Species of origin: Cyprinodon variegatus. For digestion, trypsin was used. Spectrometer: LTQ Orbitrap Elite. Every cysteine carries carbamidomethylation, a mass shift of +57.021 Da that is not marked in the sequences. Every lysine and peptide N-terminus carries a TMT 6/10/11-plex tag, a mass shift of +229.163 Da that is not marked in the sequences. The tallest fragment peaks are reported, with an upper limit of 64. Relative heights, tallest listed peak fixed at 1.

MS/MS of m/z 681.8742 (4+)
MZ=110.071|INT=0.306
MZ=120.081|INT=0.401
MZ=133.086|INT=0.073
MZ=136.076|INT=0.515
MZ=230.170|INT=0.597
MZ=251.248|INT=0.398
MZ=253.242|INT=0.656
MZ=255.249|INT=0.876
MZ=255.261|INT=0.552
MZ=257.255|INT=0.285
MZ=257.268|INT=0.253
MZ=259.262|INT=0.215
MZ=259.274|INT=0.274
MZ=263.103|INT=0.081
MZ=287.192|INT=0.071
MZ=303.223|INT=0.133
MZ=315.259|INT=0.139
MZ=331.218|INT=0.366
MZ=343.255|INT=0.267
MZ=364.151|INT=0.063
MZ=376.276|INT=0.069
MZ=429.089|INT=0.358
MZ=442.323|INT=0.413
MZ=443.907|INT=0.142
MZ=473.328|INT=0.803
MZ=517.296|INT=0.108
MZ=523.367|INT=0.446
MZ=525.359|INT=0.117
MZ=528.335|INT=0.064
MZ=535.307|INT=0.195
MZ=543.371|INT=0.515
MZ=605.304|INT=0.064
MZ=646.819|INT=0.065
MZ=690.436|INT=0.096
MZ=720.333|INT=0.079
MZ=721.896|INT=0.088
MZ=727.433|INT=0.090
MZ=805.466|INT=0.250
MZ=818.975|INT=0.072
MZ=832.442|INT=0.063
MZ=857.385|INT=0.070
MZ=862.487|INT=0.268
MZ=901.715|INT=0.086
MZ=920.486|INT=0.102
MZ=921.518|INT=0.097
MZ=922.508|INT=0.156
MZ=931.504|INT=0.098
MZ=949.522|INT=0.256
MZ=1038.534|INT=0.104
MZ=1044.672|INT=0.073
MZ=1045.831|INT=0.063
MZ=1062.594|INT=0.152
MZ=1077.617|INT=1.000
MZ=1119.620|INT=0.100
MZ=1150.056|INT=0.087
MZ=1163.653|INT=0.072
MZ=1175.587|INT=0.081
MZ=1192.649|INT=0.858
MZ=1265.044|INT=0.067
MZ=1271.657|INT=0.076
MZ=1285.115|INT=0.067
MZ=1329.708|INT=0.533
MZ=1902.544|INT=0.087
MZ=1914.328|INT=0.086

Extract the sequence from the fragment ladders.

The neutral mass of the precursor (m/z 681.8742, 4+) is 2723.468 Da.

Reading the y ions from the C-terminus, with water plus a proton (19.018) as the start:
y1 376.276: +357.258 = K(+229.16)
y2 473.328: +97.052 = P
y ion 1077.617: +604.289 = an unassigned stretch
y ion 1192.649: +115.032 = a gap consistent with D
y ion 1329.708: +137.059 = H
From: last y ion; to: whole peptide (MH+); difference: 1394.77 = an unassigned stretch

We read the b series from the N-terminus, starting from a proton (1.007):
b1 343.255: +342.248 = L/I with the terminal +229.16
b2 442.323: +99.068 = V
b3 543.371: +101.048 = T
b4 690.436: +147.065 = F
b5 805.466: +115.030 = D
b6 862.487: +57.021 = G
b7 949.522: +87.035 = S
b8 1062.594: +113.072 = L/I
b9 1119.620: +57.026 = G

The complement of y 1329.708 lies 276.15 from b 1119.620: a gap, perhaps L/I + Y

What the steps support is LVTFDGSLG<276.15>H<115.032><604.289>PK; they leave the rest open. Read L as L or I.

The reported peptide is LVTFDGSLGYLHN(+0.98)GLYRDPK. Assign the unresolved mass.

YL accounts for the 276.15 gap (calc. 276.147).
N(+0.98) accounts for the 115.032 gap (calc. 115.027).
GLYRD accounts for the 604.289 gap (calc. 604.297).
The whole peptide comes to 2723.469 Da, against 2723.468 measured.

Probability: 99%
Matched peaks: 1077.617 y(7), 1192.649 y(8), 473.328 y(2), 230.170 whole tag, 1329.708 y(9), 543.371 b(3), 136.076 Imm-Y, 442.323 b(2), 120.081 Imm-F, 110.071 Imm-H, 862.487 b(6), 343.255 b(1), 949.522 b(7), 805.466 b(5), 1062.594 b(8), 443.907 y(9)+++, 315.259 a(1), 525.359 b(3)-H2O, 1119.620 b(9), 931.504 b(7)-H2O, 921.518 a(7), 690.436 b(4), 727.433 y(4)-NH3, 721.896 y(10)++, 263.103 int(FD), 376.276 y(1), 364.151 int(TFD)